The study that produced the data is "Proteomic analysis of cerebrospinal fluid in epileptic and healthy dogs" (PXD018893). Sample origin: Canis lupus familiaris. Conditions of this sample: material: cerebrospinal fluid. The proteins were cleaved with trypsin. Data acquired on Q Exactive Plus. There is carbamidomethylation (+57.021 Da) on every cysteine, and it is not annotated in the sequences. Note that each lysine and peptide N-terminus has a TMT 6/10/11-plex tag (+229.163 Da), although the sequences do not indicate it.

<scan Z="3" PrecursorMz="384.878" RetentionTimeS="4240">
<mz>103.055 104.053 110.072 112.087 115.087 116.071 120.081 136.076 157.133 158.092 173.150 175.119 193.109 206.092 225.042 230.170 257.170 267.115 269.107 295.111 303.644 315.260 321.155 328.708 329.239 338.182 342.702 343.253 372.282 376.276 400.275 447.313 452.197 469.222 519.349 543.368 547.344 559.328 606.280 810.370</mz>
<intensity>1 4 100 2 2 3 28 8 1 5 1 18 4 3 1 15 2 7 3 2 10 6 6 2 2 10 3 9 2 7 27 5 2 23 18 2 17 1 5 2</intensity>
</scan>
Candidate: LGFHMYR - 99%
PTMs: only the fixed ones
Theoretical neutral mass: 1151.6113 Da
Matched intensity: 90%
Backbone bonds with an ion: 6 of 6
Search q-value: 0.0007
Observed mass: 1151.612 Da
Cleavage: one end was not made by the enzyme
Ion assignments:
175.119: y1
338.182: y2
469.222: y3
606.280: y4
303.644: y4++
810.370: y6
343.253: b1
400.275: b2
547.344: b3
342.702: b4++
158.092: y1-NH3
321.155: y2-NH3
452.197: y3-NH3
315.260: a1
372.282: a2
519.349: a3
267.115: internal-MY-CO
269.107: internal-HM
295.111: internal-MY
104.053: imm M
110.072: imm H
112.087: imm R-NH3
120.081: imm F
136.076: imm Y
230.170: cleaved tag